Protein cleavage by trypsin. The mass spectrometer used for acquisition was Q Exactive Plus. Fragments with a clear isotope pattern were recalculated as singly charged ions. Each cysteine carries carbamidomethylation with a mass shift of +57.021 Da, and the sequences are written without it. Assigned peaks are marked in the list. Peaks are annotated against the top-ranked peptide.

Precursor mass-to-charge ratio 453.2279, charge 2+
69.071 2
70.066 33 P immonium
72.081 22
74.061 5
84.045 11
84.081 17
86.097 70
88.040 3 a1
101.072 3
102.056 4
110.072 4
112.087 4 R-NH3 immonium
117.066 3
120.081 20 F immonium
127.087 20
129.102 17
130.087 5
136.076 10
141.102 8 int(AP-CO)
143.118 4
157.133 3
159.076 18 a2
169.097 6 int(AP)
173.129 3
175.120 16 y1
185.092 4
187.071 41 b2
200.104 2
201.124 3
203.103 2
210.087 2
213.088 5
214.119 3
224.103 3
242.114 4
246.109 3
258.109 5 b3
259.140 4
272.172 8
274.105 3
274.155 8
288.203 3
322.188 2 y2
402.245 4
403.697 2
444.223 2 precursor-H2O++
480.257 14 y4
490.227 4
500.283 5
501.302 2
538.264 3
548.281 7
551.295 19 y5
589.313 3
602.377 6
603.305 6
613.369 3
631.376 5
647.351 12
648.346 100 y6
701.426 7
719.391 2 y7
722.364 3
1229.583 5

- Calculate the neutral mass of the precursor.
  The neutral mass is 904.441 Da, from (m/z − 1.00728) × 2.

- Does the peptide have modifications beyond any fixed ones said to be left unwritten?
  The answer is no.

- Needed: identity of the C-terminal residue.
  Arginine [R].

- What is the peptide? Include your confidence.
  - DAAPAASFR: 0.99

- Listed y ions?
  y1, y2, y4, y5, y6 and y7.

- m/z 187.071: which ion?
  The m/z 187.071 peak is b2, meaning the first 2 residues (DA), charge 1+.

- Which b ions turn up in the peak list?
  b2 and b3.